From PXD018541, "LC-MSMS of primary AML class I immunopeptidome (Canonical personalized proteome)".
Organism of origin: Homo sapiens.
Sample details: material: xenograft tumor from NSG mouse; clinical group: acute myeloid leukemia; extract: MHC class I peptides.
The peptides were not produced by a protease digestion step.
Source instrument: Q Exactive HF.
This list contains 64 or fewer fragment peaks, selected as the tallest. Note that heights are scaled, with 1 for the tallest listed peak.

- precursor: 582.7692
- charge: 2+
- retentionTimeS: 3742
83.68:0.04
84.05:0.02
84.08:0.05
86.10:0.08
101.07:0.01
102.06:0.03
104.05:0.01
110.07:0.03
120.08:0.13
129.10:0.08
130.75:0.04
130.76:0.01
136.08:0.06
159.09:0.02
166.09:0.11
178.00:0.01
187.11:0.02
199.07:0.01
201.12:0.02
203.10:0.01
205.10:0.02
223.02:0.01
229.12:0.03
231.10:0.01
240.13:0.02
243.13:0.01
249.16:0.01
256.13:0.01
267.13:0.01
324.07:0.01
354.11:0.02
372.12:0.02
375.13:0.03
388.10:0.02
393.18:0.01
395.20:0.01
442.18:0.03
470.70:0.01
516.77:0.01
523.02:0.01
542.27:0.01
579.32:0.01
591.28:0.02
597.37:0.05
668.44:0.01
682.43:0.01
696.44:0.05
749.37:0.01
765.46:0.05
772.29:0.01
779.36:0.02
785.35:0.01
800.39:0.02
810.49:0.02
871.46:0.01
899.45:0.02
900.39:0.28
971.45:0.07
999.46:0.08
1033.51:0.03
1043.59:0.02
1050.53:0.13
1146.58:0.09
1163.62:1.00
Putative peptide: KEHFQDDVF
Conf.: 0.99
Chemical formula: C53H73N13O17 | Calculated monoisotopic mass: 1163.5247 Da | Error: -0.8 ppm | Matched intensity: 29% | Source protein: Nicotinamide phosphoribosyltransferase (NAMPT, P43490) | Species: Homo sapiens
Peaks accounted for: 84.05 imm E-H2O, 84.08 imm K-NH3, 101.07 imm Q, 102.06 imm E, 110.07 imm H, 120.08 imm F, 166.09 y1, 240.13 b2-H2O, 393.18 b6++, 395.20 b3, 442.18 b7-NH3++, 542.27 b4, 785.35 b6, 900.39 b7, 971.45 a8, 999.46 b8